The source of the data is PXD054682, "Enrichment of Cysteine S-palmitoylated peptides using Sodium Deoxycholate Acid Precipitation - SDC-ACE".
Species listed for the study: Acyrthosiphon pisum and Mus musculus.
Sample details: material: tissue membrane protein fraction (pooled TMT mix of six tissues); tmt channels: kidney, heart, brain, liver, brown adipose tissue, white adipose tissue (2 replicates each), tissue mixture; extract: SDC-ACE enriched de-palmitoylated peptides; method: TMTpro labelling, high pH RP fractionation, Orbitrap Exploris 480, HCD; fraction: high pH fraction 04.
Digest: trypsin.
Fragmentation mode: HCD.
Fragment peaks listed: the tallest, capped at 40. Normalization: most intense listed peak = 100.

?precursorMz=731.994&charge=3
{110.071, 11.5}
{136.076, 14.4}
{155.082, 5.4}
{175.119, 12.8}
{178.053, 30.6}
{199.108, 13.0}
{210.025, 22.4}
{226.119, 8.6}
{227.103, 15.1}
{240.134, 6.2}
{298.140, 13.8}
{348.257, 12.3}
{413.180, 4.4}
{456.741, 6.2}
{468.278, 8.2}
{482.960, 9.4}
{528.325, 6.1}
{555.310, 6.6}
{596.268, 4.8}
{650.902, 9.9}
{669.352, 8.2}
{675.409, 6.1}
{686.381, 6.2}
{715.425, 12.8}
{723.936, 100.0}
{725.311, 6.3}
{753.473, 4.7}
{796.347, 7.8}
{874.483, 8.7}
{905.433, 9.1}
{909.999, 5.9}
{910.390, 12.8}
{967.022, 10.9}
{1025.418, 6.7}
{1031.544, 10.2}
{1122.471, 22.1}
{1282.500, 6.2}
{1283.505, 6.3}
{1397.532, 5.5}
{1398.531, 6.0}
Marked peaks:
y1	175.119
y4	596.268
y5	725.311
y6	796.347
y7	910.390
y8	1025.418
y9	1122.471
y10	1282.500
y11	1397.532
b5(2+)	456.741
imm. Y	136.076
y10 iso1	1283.505
y11 iso1	1398.531
ID: YSNK[TMTpro]DC[Carbamidomethyl]PDNAEEYER - confident, 99%
Mods: a TMTpro tag on K4 and carbamidomethylation on C6
Elemental formula: C85[13C]7H137N23[15N]2O35S
Calculated mass: 2192.9605 Da
Matched intensity: 24%
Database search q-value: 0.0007
Protein: Cytoplasmic FMR1-interacting protein 1 (Cyfip1, Q7TMB8)
Residues: 423-437
Observed mass: 2192.960 Da
Residues whose order the peaks leave open: Y1-K4, E12-E14